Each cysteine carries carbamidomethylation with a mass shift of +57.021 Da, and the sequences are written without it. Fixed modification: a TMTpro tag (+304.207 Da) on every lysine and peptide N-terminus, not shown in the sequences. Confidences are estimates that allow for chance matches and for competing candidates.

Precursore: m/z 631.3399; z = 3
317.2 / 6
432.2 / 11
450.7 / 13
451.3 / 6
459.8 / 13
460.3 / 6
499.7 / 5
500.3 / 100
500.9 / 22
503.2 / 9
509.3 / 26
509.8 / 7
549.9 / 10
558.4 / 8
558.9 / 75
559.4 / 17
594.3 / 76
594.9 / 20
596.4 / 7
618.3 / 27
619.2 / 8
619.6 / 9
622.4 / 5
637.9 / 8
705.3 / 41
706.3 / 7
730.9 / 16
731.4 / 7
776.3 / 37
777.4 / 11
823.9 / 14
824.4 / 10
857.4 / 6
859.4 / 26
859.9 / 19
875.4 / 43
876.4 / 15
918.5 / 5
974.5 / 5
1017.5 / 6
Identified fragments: 317.2: y3 | 432.2: y4 | 503.2: y5 | 705.3: y7 | 776.3: y8 | 875.4: y9 | 974.5: y10 | 918.5: b7 | 459.8: b7(2+) | 1017.5: b8 | 509.3: b8(2+) | 558.9: b9(2+) | 594.3: b10(2+) | 730.9: b13(2+) | 823.9: b15(2+) | 859.4: b16(2+) | 857.4: y9-H2O | 500.3: b8-H2O(2+) | 549.9: b9-H2O(2+) | 618.3: b3 or y6 | 637.9: y14(2+) or b11(2+) | 706.3: y7+i | 777.4: y8+i | 876.4: y9+i
Hits:
  LAEAGATVVASDADAAR: very strong
Modifications: only the fixed ones
Chemical formula: C73[13C]7H135N21[15N]2O29
Calculated monoisotopic mass: 1890.9972 Da
Error: +0.4 ppm
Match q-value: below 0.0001
From protein: L-fuco-beta-pyranose dehydrogenase (KY5_0904c, A0A291Q2T6)
Neutral mass: 1890.998 Da
Residues the ladder does not order: L1-T7, S11-D12

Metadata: The analysed material came from Streptomyces formicae. Sample conditions: material: whole-cell biomass; medium: SFM agar; time: 5 days growth. Proteolysis: trypsin. Instrument: Orbitrap Eclipse, CID. Expect fragment mass errors of up to 0.5 m/z.